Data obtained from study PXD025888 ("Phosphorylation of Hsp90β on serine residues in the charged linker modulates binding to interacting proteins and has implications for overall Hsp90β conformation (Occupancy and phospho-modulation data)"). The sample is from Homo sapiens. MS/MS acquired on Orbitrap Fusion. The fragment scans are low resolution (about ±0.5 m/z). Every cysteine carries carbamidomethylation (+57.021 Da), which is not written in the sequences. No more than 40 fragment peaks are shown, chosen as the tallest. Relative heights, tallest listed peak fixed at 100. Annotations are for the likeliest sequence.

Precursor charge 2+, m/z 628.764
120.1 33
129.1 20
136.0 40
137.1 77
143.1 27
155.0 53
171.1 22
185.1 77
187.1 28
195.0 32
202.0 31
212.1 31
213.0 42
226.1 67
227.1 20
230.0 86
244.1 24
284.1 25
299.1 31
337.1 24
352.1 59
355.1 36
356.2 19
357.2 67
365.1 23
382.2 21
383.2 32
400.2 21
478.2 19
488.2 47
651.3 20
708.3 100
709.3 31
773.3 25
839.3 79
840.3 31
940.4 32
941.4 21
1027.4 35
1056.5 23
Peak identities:
ion	m/z
y1	155.0
y2	226.1
y3	357.2
y4	488.2
y5	651.3
y6	708.3
y7	839.3
y8	940.4
y9	1027.4
b2	230.0
y1-H2O	137.1
b2-H2O	212.1
b2-NH3	213.0
b3-H2O	299.1
b4-H2O	400.2
a2	202.0
immonium Y	136.0
y6 isotope	709.3
y7 isotope	840.3
y8 isotope	941.4
ID: DNSTMGYMMAK[Label:13C(6)15N(2)] (very strong, 99%)
Monoisotopic mass: 1255.5127 Da
Bond coverage: 9 of 10
Measured neutral mass: 1255.513 Da